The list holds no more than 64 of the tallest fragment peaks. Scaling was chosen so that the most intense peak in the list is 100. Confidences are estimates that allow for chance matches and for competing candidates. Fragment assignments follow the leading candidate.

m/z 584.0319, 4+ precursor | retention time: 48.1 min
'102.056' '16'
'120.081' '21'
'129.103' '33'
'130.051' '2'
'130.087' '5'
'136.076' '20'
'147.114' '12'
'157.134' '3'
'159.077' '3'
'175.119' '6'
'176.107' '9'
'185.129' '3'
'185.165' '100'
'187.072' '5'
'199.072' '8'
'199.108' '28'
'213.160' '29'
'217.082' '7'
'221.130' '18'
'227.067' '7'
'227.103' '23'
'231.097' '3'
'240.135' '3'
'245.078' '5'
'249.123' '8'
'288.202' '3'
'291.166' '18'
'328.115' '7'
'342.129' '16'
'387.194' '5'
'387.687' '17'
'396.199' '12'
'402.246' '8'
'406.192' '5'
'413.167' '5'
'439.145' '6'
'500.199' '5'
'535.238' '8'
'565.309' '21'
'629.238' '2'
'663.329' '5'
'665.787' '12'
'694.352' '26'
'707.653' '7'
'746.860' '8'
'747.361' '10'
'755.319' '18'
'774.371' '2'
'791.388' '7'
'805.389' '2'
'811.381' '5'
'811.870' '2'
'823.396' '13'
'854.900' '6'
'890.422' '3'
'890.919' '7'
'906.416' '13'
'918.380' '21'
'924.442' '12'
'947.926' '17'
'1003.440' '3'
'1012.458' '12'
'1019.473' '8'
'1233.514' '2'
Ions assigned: imm E (102.056); y1-H2O (129.103); y1-NH3 (130.087); y1 (147.114); internal AS (159.077); a2 (185.165); internal DA (187.072); internal SE-H2O (199.072); internal PE-CO (199.108); b2 (213.160); internal SE (217.082); internal ED-H2O (227.067); internal PE (227.103); internal ED (245.078); y3 (291.166); internal PED (342.129); y7-H2O++ (387.194); y7-NH3++ (387.687); y7++ (396.199); y4 (406.192); internal PEDA (413.167); internal PEDAS (500.199); y5 (535.238); internal PEDASE (629.238); y6 (663.329); y19+++ (707.653); y13++ (746.860); y13++ M+1 (747.361); y7-NH3 (774.371); y7 (791.388); y14++ (811.381); y15++ (854.900); y16++ (890.422); y8 (906.416); y17++ (947.926); y18-H2O++ (1003.440); y18++ (1012.458)
Call: VIPEDASESEEKLDQKEDGSK (prob. 99%)
Modified residues: none | Formula: C96H157N25O42 | Calculated mass: 2332.0918 Da | Intensity explained: 64% | Neutral mass: 2332.098 Da

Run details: Organism of origin: Homo sapiens. Digestion protease: trypsin. Fragmentation | HCD.